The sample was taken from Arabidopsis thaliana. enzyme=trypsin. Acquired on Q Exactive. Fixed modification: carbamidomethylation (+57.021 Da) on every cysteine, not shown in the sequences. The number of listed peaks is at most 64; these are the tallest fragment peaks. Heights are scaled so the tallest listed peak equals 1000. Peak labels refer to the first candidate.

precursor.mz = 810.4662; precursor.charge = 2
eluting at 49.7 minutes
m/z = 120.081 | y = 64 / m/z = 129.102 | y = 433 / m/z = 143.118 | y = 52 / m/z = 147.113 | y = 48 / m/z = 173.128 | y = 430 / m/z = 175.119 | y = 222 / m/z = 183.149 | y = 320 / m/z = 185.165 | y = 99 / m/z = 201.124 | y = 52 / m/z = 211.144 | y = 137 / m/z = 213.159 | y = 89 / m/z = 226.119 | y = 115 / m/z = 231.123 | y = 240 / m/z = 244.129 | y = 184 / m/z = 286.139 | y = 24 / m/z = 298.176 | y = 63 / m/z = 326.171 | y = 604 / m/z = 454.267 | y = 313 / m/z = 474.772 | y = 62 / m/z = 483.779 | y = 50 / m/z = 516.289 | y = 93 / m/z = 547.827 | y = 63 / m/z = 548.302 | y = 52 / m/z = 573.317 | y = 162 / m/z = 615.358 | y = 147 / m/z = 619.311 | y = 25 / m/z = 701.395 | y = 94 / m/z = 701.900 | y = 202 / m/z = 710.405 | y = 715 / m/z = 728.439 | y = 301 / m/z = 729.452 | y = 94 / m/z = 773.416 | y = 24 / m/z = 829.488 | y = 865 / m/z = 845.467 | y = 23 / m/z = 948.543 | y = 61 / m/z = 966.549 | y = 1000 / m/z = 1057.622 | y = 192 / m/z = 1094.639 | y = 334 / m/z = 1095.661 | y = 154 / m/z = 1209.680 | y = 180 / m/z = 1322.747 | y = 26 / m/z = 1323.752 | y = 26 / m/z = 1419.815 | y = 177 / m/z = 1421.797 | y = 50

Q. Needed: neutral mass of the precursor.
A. Take the m/z, subtract 1.00728, multiply what remains by 2, and you get 1618.918 Da.

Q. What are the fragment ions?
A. 173.128 = a2, 175.119 = y1, 183.149 = internal LP-CO, 185.165 = internal LV-CO, 201.124 = b2, 211.144 = internal LP, 213.159 = internal LV, 244.129 = internal DK, 298.176 = b3, 326.171 = internal PLD, 454.267 = internal PLDK, 474.772 = y8-H2O(2+), 483.779 = y8(2+), 516.289 = y4, 547.827 = y9(2+), 615.358 = y5, 701.395 = y12-H2O(2+), 701.900 = y12-NH3(2+), 710.405 = y12(2+), 728.439 = y6, 829.488 = y7, 948.543 = y8-H2O, 966.549 = y8, 1094.639 = y9, 1209.680 = y10, 1322.747 = y11, 1323.752 = y11 isotope, 1419.815 = y12

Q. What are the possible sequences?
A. SLPLDKHTLVNNLR 0.99

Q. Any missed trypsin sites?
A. The peptide has 1, after K6.

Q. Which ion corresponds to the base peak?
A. The ion observed at m/z 966.549 is y8. It represents the last 8 residues (HTLVNNLR), charge 1+.

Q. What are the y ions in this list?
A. y1, y4, y5, y6, y7, y8, y9, y10, y11 and y12.

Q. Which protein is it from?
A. Putative calcium-transporting ATPase 11, plasma membrane-type (ACA11, Q9M2L4), residues 722 to 735 (shared; other genes: 2).